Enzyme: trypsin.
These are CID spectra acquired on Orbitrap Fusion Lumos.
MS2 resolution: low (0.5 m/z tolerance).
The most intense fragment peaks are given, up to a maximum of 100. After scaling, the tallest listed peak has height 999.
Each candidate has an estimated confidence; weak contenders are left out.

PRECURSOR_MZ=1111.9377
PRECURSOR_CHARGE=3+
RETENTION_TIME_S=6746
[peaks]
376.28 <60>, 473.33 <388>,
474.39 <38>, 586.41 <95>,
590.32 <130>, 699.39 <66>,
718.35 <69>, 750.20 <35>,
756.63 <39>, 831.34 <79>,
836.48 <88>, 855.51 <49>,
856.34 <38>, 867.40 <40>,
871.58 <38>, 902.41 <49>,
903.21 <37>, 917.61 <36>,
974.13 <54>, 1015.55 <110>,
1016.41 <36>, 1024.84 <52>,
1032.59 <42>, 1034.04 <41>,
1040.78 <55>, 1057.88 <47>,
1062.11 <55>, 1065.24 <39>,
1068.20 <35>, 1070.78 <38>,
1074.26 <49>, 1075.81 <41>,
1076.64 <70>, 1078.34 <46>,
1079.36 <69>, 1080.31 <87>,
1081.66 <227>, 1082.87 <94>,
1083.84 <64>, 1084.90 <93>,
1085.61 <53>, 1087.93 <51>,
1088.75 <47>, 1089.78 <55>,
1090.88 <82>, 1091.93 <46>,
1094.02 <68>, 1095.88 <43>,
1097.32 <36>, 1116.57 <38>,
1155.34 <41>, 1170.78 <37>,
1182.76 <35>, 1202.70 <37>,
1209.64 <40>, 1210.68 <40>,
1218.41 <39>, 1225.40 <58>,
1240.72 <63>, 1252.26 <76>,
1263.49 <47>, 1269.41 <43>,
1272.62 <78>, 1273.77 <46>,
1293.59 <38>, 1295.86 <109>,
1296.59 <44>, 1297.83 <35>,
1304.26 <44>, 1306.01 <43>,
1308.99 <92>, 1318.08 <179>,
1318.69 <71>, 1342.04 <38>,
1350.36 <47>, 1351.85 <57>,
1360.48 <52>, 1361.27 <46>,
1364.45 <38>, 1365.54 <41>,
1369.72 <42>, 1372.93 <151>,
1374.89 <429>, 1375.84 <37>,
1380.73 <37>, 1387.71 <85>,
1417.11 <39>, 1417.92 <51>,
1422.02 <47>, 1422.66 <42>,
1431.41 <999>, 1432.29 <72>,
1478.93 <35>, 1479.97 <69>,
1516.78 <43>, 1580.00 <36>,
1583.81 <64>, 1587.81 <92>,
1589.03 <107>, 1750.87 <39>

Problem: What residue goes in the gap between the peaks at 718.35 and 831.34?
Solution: Subtraction gives 112.99, which matches the residue mass of leucine or isoleucine (L/I) (113.08).

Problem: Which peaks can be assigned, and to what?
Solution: 376.28 (y1) | 473.33 (y2) | 586.41 (y3) | 699.39 (y4) | 836.48 (y5) | 1240.72 (y8) | 1583.81 (y11) | 1252.26 (y20^2) | 1308.99 (y21^2) | 1372.93 (y23^2) | 590.32 (b4) | 718.35 (b6) | 831.34 (b7) | 902.41 (b8) | 1015.55 (b9) | 1116.57 (b10) | 1272.62 (b12) | 1387.71 (b13) | 1516.78 (b14) | 1587.81 (b15) | 1750.87 (b16) | 1318.08 (b23^2) | 1374.89 (b24^2) | 1431.41 (b25^2) | 474.39 (y2 iso1) | 1016.41 (b9 iso1) | 1273.77 (b12 iso1)

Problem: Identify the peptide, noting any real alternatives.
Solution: [TMT6plex]-SGTDGAIALTGVDEAYTLEEFQHLLPK[TMT6plex]
Estimated confidence: 99%

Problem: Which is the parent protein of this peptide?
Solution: Xaa-Pro aminopeptidase 3 (XPNPEP3, Q9NQH7), residues 168 to 194.

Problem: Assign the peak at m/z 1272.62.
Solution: m/z 1272.62 corresponds to b12, i.e. the first 12 residues (SGTDGAIALTGV), charge 1+.